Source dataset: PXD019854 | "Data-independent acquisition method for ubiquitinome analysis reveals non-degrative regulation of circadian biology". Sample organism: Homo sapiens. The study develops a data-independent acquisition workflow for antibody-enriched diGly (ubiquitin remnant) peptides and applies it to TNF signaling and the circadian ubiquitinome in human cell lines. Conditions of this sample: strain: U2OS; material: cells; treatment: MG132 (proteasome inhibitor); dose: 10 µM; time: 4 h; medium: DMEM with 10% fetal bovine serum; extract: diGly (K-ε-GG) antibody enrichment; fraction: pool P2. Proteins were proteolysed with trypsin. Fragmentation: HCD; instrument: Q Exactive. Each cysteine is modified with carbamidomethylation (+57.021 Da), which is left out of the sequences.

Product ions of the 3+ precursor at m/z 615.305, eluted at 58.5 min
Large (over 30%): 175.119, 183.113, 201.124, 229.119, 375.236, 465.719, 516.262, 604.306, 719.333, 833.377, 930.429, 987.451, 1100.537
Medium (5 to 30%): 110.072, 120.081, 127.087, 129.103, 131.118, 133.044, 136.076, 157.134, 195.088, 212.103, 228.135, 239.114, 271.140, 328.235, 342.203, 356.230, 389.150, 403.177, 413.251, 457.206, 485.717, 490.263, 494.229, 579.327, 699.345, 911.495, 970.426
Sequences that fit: {"LDLCK(+114.04)LGPNDNDTVR": "very strong"}
Elemental formula: C75H126N24O28S
Calculated mass: 1842.8894 Da
Matched intensity: 75%
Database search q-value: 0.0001
Species: Homo sapiens
Peaks accounted for:
133.044 immonium C(cam)
175.119 y1
201.124 a2
212.103 int. PN
229.119 b2
328.235 int. K(+114.04)L-CO
342.203 b3
356.230 int. K(+114.04)L
375.236 y3
389.150 int. DLC
403.177 int. CK(+114.04)
413.251 int. K(+114.04)LG
457.206 y8-NH3²⁺
465.719 y8²⁺
485.717 y9-NH3²⁺
490.263 y4
494.229 y9²⁺
516.262 int. LCK(+114.04)
604.306 y5
719.333 y6
833.377 y7
930.429 y8
970.426 y9-NH3
987.451 y9
1100.537 y10